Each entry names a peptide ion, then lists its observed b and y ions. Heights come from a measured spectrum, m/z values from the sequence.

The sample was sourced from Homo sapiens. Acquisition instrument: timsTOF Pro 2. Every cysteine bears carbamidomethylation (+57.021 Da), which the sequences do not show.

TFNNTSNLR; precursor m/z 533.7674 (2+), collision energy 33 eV
    818.411(100) [y7]
    704.369(70) [y6]
    590.326(90) [y5]
    489.278(66) [y4]
    402.246(77) [y3]

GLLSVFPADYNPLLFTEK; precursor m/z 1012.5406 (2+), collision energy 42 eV
    1554.784(33) [y13]
    1407.715(56) [y12]
    1063.546(15) [b10]
    961.535(82) [y8]
    847.492(85) [y7]
    785.456(59) [b8]
    750.440(29) [y6]
    714.419(81) [b7]
    617.366(42) [b6]
    524.271(85) [y4]
    470.297(96) [b5]
    377.203(68) [y3]
    371.229(94) [b4]
    284.197(100) [b3]

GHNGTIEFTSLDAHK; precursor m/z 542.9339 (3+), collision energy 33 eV
    1047.510(56) [y9]
    918.468(28) [y8]
    771.400(100) [y7]
    709.326(26) [b7]
    670.352(45) [y6]
    583.320(62) [y5]
    580.284(57) [b6]
    524.259(51) [y9++]
    522.741(59) [b10++]
    470.236(38) [y4]
    467.200(60) [b5]
    366.152(61) [b4]
    355.209(20) [y3]

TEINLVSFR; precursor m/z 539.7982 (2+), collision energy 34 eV
    848.499(79) [y7]
    735.415(88) [y6]
    621.372(86) [y5]
    508.288(87) [y4]
    409.219(100) [y3]
    344.182(94) [b3]
    231.098(84) [b2]

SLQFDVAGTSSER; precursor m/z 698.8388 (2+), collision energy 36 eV
    1196.554(34) [y11]
    1068.496(33) [y10]
    921.427(43) [y9]
    806.400(42) [y8]
    707.332(100) [y7]
    690.346(55) [b6]
    636.295(42) [y6]